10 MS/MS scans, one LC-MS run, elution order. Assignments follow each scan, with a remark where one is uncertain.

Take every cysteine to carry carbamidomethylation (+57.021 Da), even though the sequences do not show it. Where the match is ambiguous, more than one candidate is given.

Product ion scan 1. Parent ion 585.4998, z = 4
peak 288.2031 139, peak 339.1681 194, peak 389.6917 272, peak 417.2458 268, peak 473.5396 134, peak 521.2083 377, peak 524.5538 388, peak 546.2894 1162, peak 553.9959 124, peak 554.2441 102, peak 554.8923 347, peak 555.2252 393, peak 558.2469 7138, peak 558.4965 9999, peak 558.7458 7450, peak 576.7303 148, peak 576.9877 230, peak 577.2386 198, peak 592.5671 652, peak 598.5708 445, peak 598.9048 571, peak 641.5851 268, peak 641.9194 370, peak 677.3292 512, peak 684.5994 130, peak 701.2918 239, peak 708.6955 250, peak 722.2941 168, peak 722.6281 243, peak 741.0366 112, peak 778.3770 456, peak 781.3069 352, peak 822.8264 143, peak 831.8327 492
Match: N(deam)QRNESSHGGEFGCTMEELR, 0.45; NQRN(deam)ESSHGGEFGCTMEELR, 0.30; NQ(deam)RNESSHGGEFGCTMEELR, 0.05
Protein's organism: Mus musculus; Neutral mass: 2337.970 Da
Peak identities (first sequence):
288.2031: y2
339.1681: y5 2+
389.6917: y6 2+
417.2458: y3
521.2083: b14 3+
546.2894: y4
554.8923: b15 3+
555.2252: b15 3+ isotope
598.5708: b16 3+
598.9048: b16 3+ isotope
641.5851: b17 3+
641.9194: b17 3+ isotope
677.3292: y5
684.5994: b18 3+
701.2918: b13 2+
722.2941: b19 3+
722.6281: b19 3+ isotope
778.3770: y6
781.3069: b14 2+
822.8264: b15-H2O 2+
831.8327: b15 2+

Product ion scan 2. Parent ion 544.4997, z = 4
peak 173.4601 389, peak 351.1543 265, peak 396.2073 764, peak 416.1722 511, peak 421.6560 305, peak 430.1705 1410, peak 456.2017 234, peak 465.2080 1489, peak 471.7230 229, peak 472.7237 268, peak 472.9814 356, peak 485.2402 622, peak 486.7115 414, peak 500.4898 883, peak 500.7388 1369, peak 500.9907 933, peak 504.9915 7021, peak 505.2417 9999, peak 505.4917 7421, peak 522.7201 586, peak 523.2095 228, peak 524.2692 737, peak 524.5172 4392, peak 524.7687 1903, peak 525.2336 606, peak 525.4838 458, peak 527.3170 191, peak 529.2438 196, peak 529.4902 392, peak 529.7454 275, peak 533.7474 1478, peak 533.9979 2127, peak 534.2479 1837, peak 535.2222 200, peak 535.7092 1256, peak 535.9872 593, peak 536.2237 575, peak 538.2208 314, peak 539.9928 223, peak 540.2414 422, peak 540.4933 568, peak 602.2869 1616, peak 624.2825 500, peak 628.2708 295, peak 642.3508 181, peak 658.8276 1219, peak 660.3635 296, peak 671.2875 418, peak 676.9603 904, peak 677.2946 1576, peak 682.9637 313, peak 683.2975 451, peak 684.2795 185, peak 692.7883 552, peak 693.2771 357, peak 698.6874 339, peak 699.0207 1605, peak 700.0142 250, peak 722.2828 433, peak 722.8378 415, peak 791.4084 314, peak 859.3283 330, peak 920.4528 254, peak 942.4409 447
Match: not identified
Neutral mass: 2173.970 Da

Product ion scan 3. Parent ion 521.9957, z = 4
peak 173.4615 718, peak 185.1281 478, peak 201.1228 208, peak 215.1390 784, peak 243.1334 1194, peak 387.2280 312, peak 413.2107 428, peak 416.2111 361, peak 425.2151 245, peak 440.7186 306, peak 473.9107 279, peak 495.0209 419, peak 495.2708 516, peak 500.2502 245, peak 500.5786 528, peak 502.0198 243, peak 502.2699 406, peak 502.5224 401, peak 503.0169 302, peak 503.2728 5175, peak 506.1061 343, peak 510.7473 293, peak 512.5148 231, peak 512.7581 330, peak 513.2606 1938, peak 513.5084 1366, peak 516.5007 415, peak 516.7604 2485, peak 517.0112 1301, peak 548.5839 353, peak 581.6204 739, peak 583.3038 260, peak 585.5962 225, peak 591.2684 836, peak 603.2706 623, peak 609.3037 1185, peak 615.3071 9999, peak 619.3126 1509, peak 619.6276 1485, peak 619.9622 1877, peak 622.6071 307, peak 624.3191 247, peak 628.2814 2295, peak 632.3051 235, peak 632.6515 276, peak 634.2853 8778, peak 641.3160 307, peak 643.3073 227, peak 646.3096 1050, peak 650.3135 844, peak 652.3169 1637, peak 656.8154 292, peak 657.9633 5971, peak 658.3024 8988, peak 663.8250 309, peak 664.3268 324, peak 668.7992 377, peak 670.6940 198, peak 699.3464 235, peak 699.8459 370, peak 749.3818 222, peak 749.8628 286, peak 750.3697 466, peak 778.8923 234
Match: LAEQAERYDEMVES(fo)MKK, 0.75
Neutral mass: 2083.954 Da
Peak identities:
185.1281: b2
440.7186: y7 2+
503.2728: y4-H2O
513.2606: b5
548.5839: y13 3+
591.2684: y14 3+
603.2706: b10 2+
632.3051: y5-H2O
634.2853: y15 3+
650.3135: y5
657.9633: y16 3+
658.3024: y16 3+ isotope
668.7992: b11 2+
749.3818: y6

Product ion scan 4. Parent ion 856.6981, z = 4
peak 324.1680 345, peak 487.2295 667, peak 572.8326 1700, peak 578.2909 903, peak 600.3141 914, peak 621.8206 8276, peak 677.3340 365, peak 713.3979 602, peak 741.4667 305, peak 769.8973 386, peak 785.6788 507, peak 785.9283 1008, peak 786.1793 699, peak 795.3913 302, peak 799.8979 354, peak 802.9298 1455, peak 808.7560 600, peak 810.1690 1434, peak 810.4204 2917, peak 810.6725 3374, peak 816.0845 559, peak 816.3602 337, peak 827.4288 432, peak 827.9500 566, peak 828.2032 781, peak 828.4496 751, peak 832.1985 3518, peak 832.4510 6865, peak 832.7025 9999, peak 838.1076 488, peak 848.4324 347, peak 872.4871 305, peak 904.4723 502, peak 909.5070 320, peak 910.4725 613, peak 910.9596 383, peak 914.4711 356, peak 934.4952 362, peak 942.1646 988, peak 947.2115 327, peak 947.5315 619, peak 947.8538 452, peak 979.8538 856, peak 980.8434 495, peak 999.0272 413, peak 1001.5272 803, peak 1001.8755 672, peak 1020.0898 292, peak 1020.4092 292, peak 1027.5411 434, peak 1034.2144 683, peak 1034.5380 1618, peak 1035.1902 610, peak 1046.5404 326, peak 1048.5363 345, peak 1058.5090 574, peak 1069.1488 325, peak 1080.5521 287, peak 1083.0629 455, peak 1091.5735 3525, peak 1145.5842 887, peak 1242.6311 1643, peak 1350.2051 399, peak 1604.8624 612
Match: VSHYIINSSGPRPPVPPSPAQPPPGVS(ph)PSRLR, 0.65; VSHYIINSSGPRPPVPPSPAQPPPGVSPS(ph)RLR, 0.20
Protein's organism: Mus musculus; Neutral mass: 3422.763 Da
Peak identities (first sequence):
324.1680: b3
487.2295: b4
572.8326: y11-H3PO4 2+
578.2909: b11 2+
600.3141: b5
621.8206: y11 2+
677.3340: y12-NH3 2+
713.3979: b6
769.8973: y14 2+
795.3913: y6
802.9298: b15 2+
810.1690: y30 4+
810.4204: b7-NH3
827.4288: b7
832.1985: prec-H3PO4 4+
832.4510: prec-H3PO4 4+ isotope
832.7025: prec-H3PO4 4+ 2nd isotope
904.4723: y26 3+
910.4725: y17 2+
914.4711: b8
934.4952: b18-H2O 2+
942.1646: y27 3+
979.8538: y28 3+
1027.5411: b20 2+
1034.2144: y29 3+
1048.5363: y9
1058.5090: b10
1083.0629: b21-NH3 2+
1091.5735: b21 2+
1145.5842: y10
1242.6311: y11
1604.8624: b15

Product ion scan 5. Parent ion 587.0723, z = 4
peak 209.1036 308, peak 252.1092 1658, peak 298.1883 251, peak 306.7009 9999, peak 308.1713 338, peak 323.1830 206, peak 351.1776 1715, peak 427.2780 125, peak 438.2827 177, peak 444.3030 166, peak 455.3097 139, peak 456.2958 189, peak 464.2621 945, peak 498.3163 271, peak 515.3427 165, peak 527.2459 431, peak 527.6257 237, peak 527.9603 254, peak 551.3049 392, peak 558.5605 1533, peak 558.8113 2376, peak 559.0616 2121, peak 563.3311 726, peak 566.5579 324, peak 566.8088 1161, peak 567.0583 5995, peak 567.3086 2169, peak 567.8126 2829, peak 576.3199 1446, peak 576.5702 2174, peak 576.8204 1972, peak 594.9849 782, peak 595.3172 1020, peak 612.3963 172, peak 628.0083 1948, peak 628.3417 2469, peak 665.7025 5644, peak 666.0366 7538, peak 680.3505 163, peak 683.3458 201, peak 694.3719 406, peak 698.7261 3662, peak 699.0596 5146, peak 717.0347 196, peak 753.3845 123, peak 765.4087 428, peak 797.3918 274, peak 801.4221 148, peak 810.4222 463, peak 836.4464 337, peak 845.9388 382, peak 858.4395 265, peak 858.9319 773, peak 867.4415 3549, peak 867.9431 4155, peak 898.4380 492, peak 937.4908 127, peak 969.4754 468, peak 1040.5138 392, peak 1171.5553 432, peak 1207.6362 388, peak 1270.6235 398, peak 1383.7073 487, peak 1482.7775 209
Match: (carb)-AHVIVMAATNRPNSIDPALRR, 0.65
Neutral mass: 2344.260 Da
Peak identities:
252.1092: b2
298.1883: y5-NH3 2+
306.7009: y5 2+
323.1830: a3
351.1776: b3
427.2780: y3-NH3
438.2827: int. PALR
444.3030: y3
464.2621: b4
498.3163: y4-NH3
515.3427: y4
527.2459: int. PNSID
527.6257: y14 3+
527.9603: y14 3+ isotope
551.3049: y15 3+
558.5605: y20 4+
558.8113: y20 4+ isotope
559.0616: y20 4+ 2nd isotope
563.3311: b5
594.9849: y16 3+
595.3172: b11-H2O 2+
612.3963: y5
628.0083: y17 3+
628.3417: y17 3+ isotope
665.7025: y18 3+
666.0366: y18 3+ isotope
694.3719: b6
698.7261: y19 3+
699.0596: y19 3+ isotope
753.3845: b14 2+
765.4087: b7
801.4221: b15-NH3 2+
836.4464: b8
858.4395: b16-H2O 2+
858.9319: b16-NH3 2+
867.4415: b16 2+
867.9431: b16 2+ isotope
937.4908: b9
1207.6362: b11

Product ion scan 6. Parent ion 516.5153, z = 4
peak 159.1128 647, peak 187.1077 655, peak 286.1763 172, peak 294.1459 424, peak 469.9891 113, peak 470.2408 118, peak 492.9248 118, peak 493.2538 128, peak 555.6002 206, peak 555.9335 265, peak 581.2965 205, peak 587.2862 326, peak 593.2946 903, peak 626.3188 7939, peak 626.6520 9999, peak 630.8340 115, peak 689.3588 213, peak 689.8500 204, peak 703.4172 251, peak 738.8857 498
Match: SVVLMS(fo)HLGRPDGVPMPDK, 0.35
Neutral mass: 2062.032 Da
Peak identities:
159.1128: a2
187.1077: b2
286.1763: b3
294.1459: y5 2+
469.9891: y17 4+
470.2408: y17 4+ isotope
492.9248: b14 3+
555.6002: y15 3+
555.9335: y15 3+ isotope
587.2862: y5
593.2946: y16 3+
626.3188: y17 3+
626.6520: y17 3+ isotope
738.8857: b14 2+

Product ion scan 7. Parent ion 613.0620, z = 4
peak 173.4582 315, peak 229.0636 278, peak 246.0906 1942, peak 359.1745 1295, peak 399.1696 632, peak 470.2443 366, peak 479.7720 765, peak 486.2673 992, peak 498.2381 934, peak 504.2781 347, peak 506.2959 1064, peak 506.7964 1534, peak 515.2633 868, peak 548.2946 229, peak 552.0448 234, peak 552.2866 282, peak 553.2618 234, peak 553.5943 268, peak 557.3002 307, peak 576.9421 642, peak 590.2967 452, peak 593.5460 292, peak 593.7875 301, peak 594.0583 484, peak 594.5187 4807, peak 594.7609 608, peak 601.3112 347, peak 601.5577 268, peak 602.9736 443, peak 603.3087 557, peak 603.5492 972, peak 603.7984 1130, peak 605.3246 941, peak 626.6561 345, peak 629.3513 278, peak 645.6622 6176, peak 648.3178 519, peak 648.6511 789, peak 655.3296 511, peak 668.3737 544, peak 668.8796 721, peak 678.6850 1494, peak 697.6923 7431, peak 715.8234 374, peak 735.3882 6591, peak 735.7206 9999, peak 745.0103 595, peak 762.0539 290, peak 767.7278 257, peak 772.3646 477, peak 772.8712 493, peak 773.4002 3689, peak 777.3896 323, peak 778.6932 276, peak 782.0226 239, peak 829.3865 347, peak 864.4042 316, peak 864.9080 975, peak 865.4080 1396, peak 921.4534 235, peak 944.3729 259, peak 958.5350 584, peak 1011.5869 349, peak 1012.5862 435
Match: MNLGVGAYRDDNGKPYVLPS(fo)VR, 0.35
Neutral mass: 2448.219 Da
Peak identities:
229.0636: b2-NH3
246.0906: b2
359.1745: b3
399.1696: b4-NH3
479.7720: y8 2+
486.2673: y4
498.2381: b5-NH3
515.2633: b5
602.9736: y15 3+
603.3087: y15 3+ isotope
626.6561: y16 3+
629.3513: y11 2+
645.6622: y17 3+
655.3296: b18 3+
678.6850: y18 3+
697.6923: y19 3+
735.3882: y20 3+
735.7206: y20 3+ isotope
773.4002: y21 3+
958.5350: y8

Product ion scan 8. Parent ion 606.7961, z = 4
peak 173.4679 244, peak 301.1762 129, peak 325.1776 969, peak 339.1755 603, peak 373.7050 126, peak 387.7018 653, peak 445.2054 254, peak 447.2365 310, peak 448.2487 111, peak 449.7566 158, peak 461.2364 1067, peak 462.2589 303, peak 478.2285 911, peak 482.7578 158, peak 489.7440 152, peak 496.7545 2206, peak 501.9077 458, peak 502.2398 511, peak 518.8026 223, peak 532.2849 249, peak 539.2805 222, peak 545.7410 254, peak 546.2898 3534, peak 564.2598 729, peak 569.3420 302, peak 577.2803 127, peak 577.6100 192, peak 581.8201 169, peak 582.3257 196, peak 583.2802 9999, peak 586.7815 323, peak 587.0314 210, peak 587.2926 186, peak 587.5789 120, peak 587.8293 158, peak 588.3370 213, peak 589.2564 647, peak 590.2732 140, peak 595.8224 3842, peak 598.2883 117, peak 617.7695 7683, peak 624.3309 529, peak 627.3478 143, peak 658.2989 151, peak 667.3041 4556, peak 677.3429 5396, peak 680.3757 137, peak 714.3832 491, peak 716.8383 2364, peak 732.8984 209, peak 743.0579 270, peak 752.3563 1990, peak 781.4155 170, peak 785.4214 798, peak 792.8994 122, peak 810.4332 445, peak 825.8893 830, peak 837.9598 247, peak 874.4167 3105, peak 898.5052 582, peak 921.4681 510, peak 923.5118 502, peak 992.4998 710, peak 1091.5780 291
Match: FREMIPFAVVGSDHEYQVN(deam)GK, 0.90; FREMIPFAVVGSDHEYQ(deam)VNGK, 0.05
Mass error: -1.1 ppm; Bond coverage: 10 of 20; Protein's organism: Mus musculus; Neutral mass: 2423.155 Da
Peak identities (first sequence):
339.1755: b5 2+
387.7018: b6 2+
445.2054: y12 3+
461.2364: b7 2+
478.2285: y13 3+
496.7545: b8 2+
501.9077: y14 3+
502.2398: y14 3+ isotope
545.7410: y9 2+
546.2898: y5
564.2598: b4
583.2802: y16 3+
589.2564: y10 2+
595.8224: b10 2+
617.7695: y11 2+
624.3309: b11 2+
658.2989: y12-H2O 2+
667.3041: y12 2+
677.3429: b5
716.8383: y13 2+
752.3563: y14 2+
825.8893: y15 2+
874.4167: y16 2+
921.4681: b7
992.4998: b8
1091.5780: b9

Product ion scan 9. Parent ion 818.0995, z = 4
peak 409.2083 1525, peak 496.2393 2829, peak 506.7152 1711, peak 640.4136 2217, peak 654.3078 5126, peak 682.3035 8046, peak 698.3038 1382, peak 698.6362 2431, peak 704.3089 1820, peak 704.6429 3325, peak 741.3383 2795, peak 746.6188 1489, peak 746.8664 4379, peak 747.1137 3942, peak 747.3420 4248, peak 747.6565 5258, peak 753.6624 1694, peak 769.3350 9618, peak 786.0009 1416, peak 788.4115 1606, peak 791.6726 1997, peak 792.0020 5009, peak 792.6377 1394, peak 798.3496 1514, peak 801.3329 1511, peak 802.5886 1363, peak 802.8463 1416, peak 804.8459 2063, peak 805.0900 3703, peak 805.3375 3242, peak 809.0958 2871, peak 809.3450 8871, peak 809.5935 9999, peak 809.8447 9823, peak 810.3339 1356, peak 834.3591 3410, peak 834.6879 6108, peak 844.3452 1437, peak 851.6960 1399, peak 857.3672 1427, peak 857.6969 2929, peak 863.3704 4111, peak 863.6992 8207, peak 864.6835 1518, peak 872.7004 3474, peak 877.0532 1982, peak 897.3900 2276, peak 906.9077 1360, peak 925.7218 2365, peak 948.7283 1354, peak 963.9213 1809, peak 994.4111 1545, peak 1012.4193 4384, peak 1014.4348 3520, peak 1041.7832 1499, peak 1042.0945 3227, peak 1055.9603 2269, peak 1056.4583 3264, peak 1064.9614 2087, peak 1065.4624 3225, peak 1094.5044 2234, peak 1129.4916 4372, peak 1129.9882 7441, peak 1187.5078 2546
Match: MTVAHMWFDNQIHEADTTEDQS(fo)GTSFDK, 0.20; MTVAHMWFDNQIHEADTTEDQSGT(fo)SFDK, 0.15
Neutral mass: 3268.369 Da
Peak identities (first sequence):
409.2083: y3
496.2393: y4
506.7152: y9 2+
654.3078: y6
769.3350: y7
791.6726: b20 3+
792.0020: b20 3+ isotope
834.3591: b21 3+
834.6879: b21 3+ isotope
857.3672: b7
872.7004: b22 3+
897.3900: y8
963.9213: b16 2+
994.4111: y9-H2O
1012.4193: y9
1014.4348: b17 2+
1041.7832: b27 3+
1055.9603: b18-H2O 2+
1056.4583: b18-NH3 2+
1064.9614: b18 2+
1065.4624: b18 2+ isotope
1129.4916: b19 2+
1129.9882: b19 2+ isotope

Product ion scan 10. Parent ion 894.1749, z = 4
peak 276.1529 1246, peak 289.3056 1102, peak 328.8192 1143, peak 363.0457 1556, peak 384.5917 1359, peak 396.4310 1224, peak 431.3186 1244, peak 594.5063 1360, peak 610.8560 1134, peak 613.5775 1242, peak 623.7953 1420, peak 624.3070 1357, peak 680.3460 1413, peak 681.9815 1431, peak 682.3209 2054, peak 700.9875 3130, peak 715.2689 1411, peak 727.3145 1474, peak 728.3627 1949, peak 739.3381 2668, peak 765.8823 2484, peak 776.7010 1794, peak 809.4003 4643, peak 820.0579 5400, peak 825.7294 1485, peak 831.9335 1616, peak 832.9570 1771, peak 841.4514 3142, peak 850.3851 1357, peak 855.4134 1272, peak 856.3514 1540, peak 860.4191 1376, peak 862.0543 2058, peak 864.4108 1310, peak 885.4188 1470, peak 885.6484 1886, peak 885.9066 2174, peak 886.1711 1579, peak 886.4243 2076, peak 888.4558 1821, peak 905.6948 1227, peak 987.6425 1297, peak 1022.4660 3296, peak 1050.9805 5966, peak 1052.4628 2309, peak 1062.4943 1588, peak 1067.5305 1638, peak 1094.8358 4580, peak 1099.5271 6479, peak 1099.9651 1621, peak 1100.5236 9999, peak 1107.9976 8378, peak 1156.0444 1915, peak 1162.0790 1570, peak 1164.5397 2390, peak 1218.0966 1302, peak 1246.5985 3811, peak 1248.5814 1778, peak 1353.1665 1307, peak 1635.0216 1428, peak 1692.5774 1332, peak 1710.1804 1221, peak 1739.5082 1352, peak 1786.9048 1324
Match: unidentified
Neutral mass: 3572.670 Da

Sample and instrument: Source organism: Mus musculus. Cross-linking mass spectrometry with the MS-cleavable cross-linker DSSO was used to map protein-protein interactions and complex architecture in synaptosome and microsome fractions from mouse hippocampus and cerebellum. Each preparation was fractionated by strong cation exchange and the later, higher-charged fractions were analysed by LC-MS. Sample conditions: run type: fraction series; strain: C57BL/6; material: hippocampus; extract: synaptosome fraction; treatment: DSSO cross-linking; fraction: SCX fraction 17. The digest was prepared with trypsin. Data were collected with CID fragmentation on LTQ Orbitrap Elite.